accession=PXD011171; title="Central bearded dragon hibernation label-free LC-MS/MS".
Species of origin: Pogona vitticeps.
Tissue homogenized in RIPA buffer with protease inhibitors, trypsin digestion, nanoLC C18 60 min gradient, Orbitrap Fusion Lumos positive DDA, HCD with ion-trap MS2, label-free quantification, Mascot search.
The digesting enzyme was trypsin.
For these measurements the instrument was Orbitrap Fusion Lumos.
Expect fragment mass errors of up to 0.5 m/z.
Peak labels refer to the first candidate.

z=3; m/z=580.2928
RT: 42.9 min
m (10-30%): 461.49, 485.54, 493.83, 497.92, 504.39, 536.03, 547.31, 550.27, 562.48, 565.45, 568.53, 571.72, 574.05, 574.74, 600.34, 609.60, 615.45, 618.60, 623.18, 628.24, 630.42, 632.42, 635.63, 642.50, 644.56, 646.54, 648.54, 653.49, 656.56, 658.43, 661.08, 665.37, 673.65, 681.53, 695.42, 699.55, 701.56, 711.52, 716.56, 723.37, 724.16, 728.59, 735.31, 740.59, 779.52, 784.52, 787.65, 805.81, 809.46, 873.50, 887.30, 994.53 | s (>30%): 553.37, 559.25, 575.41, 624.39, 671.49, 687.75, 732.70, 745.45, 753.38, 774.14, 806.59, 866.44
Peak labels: y4 (553.37), y5 +A (624.39), y6 +E (753.38), y7 +I (866.44), y8 +K (994.53), y8^2 (497.92), y10^2 +QL (618.60), y12^2 +VE (732.70), b4 (504.39), b5 +Q (632.42), b6 +L (745.45), b7 +K (873.50), b8^2 +I (493.83), b13-H2O^2 (774.14)
Match: KM[Oxidation]VEQLKIEASMC[Carbamidomethyl]R (confidence 99%)
Chemical formula: C71H127N21O23S3; Bonds covered: 8 of 13; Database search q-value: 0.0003; Observed mass: 1737.857 Da